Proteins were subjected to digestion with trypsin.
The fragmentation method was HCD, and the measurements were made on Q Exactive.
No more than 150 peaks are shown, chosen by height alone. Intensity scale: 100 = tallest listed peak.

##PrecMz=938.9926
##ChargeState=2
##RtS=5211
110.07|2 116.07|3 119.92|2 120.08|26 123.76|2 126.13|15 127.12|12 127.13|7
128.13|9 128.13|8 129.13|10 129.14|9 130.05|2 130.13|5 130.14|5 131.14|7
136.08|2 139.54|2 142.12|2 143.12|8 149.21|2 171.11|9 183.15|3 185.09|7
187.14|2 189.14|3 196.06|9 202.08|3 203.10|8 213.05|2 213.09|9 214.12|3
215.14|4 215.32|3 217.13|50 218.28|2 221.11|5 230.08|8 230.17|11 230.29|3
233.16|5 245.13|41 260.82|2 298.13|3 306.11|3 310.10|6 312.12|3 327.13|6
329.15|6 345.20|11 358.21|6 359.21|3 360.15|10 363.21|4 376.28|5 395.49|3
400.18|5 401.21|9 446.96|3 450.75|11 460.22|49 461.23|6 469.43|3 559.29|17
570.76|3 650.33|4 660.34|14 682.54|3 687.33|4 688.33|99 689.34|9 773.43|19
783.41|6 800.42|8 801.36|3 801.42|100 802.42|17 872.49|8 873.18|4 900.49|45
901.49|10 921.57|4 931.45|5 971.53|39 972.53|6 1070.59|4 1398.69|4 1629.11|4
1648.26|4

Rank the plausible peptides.
* (+229.16)-DDVELVAVNDPFITT, 0.99

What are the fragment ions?
y2 221.11; b1 345.20; b2 460.22; b3 559.29; b4 688.33; b5 801.42; b6 900.49; b7 971.53; b8 1070.59; y2-H2O 203.10; b5-H2O 783.41; a4 660.34; a5 773.43; a6 872.49; int(VA-CO) 143.12; int(VA) 171.11; int(DP-CO) 185.09; int(IT-CO) 187.14; int(ND-CO) 202.08; int(DP) 213.09; int(VN) 214.12; int(IT) 215.14; int(PF-CO) 217.13; int(ND) 230.08; int(PF) 245.13; int(NDP) 327.13; int(VND) 329.15; int(PFI) 358.21; int(DPF) 360.15; int(AVND) 400.18; imm F 120.08; tag ion 230.17; tag reporter 126.13; tag reporter 127.12; tag reporter 127.13; tag reporter 128.13; tag reporter 128.13; tag reporter 129.13; tag reporter 129.14; tag reporter 130.13; tag reporter 130.14; tag reporter 131.14; int(PFI) 13C 359.21; b2 13C 461.23; b4 13C 689.34; b5 13C 802.42; b6 13C 901.49; b7 13C 972.53